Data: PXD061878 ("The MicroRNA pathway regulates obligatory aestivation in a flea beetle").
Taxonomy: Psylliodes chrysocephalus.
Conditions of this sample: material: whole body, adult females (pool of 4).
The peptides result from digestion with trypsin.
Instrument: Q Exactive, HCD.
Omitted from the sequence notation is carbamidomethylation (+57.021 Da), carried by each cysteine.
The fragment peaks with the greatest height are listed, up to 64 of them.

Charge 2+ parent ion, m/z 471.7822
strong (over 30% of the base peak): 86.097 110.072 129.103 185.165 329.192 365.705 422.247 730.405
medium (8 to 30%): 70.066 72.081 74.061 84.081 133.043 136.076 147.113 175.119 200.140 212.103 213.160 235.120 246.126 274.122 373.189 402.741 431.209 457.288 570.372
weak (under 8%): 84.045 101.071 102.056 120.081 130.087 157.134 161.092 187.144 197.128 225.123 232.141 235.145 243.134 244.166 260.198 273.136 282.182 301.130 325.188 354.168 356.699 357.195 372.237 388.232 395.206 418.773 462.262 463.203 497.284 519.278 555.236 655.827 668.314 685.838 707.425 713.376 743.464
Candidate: VICLKPGR
Confidence in the match: 0.99
Theoretical neutral mass: 941.5481 Da | Precursor mass error: +1.9 ppm | Share of listed intensity explained: 66% | Bond coverage: 7 of 7 | Protein's organism: Psylliodes chrysocephalus | Measured neutral mass: 941.550 Da
Fragment ions:
  70.066 imm. P
  72.081 imm. V
  84.081 imm. K-NH3
  86.097 imm. L/I
  133.043 imm. C(cam)
  175.119 y1
  185.165 a2
  213.160 b2
  232.141 y2
  246.126 int IC-CO
  274.122 int IC
  329.192 y3
  357.195 y6-NH3++
  365.705 y6++
  373.189 b3
  422.247 y7++
  457.288 y4
  570.372 y5
  713.376 y6-NH3
  730.405 y6